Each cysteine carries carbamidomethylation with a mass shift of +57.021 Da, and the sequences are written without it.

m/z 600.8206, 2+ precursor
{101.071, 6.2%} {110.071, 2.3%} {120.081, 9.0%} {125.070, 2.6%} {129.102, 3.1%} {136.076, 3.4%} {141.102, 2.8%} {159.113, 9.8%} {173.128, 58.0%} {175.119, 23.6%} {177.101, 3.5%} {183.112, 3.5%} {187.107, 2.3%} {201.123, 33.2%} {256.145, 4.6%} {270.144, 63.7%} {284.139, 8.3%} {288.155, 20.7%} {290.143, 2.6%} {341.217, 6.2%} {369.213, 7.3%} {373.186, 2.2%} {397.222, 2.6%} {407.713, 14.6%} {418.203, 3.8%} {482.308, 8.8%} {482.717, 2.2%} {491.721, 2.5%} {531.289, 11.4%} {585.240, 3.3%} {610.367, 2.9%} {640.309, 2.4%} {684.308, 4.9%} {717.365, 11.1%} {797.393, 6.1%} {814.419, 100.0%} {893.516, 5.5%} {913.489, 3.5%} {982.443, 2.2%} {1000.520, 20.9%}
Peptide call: SLSVPWLQDR (confident)
Formula: C54H85N15O16; Calculated mass: 1199.6299 Da; Matched intensity: 86%; Protein match: Ribonuclease P protein subunit p38 (RPP38, P78345); Species: Homo sapiens; Stretches of unproven order: S1-L2
Peak labels:
* 175.119 = y1
* 290.143 = y2
* 418.203 = y3
* 531.289 = y4
* 717.365 = y5
* 814.419 = y6
* 407.713 = y6^2+
* 913.489 = y7
* 1000.520 = y8
* 201.123 = b2
* 288.155 = b3
* 797.393 = y6-NH3
* 183.112 = b2-H2O
* 270.144 = b3-H2O
* 369.213 = b4-H2O
* 173.128 = a2
* 159.113 = SV-CO internal
* 187.107 = SV internal
* 256.145 = PW-CO internal
* 284.139 = PW internal
* 397.222 = PWL internal
* 640.309 = PWLQD internal
* 101.071 = immonium Q

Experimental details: In terms of species, the sample is from Homo sapiens. Sample conditions: run type: fraction series; strain: HCCLM3; material: cells; health: hepatocellular carcinoma; method: Q Exactive, data-dependent LC-MS/MS. MS/MS fragmentation: HCD.